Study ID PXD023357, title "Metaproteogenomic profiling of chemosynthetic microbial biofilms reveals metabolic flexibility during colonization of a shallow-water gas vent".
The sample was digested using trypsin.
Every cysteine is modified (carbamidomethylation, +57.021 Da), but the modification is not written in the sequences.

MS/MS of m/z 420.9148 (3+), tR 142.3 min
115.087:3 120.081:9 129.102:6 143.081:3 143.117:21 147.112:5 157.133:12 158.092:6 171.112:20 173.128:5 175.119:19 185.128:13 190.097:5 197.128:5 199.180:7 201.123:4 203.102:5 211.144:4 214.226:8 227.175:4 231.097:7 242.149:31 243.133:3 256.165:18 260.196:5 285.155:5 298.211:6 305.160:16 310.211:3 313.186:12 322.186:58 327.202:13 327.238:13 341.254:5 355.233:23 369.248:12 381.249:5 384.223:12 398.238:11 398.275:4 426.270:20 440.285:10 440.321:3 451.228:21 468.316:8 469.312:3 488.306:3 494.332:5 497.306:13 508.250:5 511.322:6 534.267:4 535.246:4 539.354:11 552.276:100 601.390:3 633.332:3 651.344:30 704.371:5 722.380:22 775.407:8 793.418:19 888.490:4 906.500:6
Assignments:
115.087 → int(AA-CO)
120.081 → F immonium
143.081 → int(AA)
143.117 → a2
157.133 → int(AI-CO)
158.092 → y1-NH3
171.112 → b2
173.128 → int(VT-CO)
175.119 → y1
185.128 → int(AI)
199.180 → int(II-CO)
201.123 → int(VT)
203.102 → int(TE-CO)
227.175 → int(II)
231.097 → int(TE)
242.149 → b3
256.165 → int(AAI)
298.211 → int(AII)
305.160 → y2-NH3
322.186 → y2
327.238 → a4
355.233 → b4
369.248 → int(AAII)
440.321 → a5
451.228 → y3
468.316 → b5
534.267 → y4-H2O
535.246 → y4-NH3
539.354 → b6
552.276 → y4
633.332 → y5-H2O
651.344 → y5
704.371 → y6-H2O
722.380 → y6
775.407 → y7-H2O
793.418 → y7
888.490 → y8-H2O
906.500 → y8
Likeliest peptide: VAAIIAAVTEFR (prob. 0.99)
Mass error: -1.0 ppm
Intensity explained: 76%
Cleavages seen: 10 of 11
Neutral mass: 1259.723 Da
Residues the ladder does not order: V1-A2